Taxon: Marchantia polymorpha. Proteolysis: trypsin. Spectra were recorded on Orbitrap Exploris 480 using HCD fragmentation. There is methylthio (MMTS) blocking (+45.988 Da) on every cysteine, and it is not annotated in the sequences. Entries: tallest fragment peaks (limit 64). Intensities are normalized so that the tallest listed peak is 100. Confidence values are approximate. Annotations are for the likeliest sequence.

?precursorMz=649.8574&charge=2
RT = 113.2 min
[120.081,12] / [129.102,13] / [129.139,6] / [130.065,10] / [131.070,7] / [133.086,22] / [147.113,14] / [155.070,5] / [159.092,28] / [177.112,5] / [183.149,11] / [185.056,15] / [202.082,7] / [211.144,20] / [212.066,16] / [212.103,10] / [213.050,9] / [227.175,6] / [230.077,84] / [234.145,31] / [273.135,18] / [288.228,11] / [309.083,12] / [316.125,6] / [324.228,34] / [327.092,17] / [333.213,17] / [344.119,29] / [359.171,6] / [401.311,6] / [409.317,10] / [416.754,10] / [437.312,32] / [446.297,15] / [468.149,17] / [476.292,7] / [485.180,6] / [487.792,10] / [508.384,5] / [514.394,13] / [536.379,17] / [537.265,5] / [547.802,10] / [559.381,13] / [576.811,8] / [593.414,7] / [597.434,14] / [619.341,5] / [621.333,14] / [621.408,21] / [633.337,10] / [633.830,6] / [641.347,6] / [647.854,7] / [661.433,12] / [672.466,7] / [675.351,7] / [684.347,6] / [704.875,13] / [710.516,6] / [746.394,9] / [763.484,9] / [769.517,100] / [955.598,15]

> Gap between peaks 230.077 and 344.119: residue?
The residue mass of asparagine (N) is 114.043, which matches the gap of 114.042.

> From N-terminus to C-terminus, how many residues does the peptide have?
11 residues long.

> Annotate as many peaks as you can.
129.102: y_1-18
147.113: y_1
159.092: W immonium
183.149: internal PL-28
202.082: a_2
211.144: internal PL
212.066: b_2-18
213.050: b_2-17
227.175: internal LL
230.077: b_2
234.145: y_2
316.125: a_3
324.228: internal PLL
327.092: b_3-17
333.213: y_3
344.119: b_3
437.312: internal PLLL
446.297: y_4
536.379: internal PLLLV
559.381: y_5
641.347: precursor-17^2+
672.466: y_6
769.517: y_7
955.598: y_8

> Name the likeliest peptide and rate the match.
DNNWPLLLVSK, probability 0.99

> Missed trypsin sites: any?
Missed cleavages: none.